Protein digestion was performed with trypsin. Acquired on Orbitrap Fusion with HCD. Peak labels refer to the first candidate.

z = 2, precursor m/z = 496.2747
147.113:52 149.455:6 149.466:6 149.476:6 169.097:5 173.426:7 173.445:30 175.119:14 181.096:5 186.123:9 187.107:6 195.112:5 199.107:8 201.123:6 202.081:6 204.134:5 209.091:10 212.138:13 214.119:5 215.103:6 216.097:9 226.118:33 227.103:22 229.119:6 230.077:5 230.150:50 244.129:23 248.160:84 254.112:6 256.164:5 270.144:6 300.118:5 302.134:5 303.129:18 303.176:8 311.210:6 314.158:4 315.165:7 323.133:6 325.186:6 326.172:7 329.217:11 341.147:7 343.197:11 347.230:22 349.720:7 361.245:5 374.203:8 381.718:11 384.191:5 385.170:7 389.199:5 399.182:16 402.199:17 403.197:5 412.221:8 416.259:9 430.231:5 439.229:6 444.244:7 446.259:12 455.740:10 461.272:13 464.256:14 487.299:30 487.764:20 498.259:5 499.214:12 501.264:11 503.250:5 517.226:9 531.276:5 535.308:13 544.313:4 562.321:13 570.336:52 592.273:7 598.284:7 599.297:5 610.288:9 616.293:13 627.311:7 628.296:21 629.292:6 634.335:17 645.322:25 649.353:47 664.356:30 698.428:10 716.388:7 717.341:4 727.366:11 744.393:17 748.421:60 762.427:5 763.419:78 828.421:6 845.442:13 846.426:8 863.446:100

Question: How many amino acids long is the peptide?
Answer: 9 residues.

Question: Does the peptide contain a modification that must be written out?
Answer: No, there is none to report.

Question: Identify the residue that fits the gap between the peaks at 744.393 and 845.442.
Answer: With a residue mass of 101.048, threonine (T) matches the gap of 101.049.

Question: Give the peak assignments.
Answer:
- y1, 147.113
- int. VS-H2O, 169.097
- int. NV-CO, 186.123
- int. VS, 187.107
- int. VT, 201.123
- int. NV, 214.119
- int. DV, 215.103
- int. TN, 216.097
- b2-H2O, 226.118
- b2-NH3, 227.103
- y2-H2O, 230.150
- b2, 244.129
- y2, 248.160
- int. DVS, 302.134
- int. STN, 303.129
- b6-H2O++, 314.158
- int. TNV, 315.165
- b3-H2O, 325.186
- b3-NH3, 326.172
- y3-H2O, 329.217
- b3, 343.197
- y3, 347.230
- int. VSTN, 402.199
- b4-H2O, 412.221
- b4, 430.231
- y4-NH3, 444.244
- y4, 461.272
- p-NH3++, 487.764
- b5, 531.276
- y5-H2O, 544.313
- y5, 562.321
- b6-H2O, 627.311
- b6-NH3, 628.296
- b6, 645.322
- y6, 649.353
- b7-NH3, 727.366
- b7, 744.393
- y7, 748.421
- b8-NH3, 828.421
- b8, 845.442
- y8-NH3, 846.426
- y8, 863.446

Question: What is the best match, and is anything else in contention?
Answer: KDVSTNVTK
How sure: 99%

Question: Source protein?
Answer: Endonuclease MutS2 (mutS2, Q189Q3), residues 692 to 700.

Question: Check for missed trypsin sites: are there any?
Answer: 1: after K1.

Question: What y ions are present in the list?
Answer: y1, y2, y3, y4, y5, y6, y7 and y8.

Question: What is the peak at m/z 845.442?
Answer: The signal at m/z 845.442 corresponds to b8, namely the first 8 residues (KDVSTNVT), charge 1+.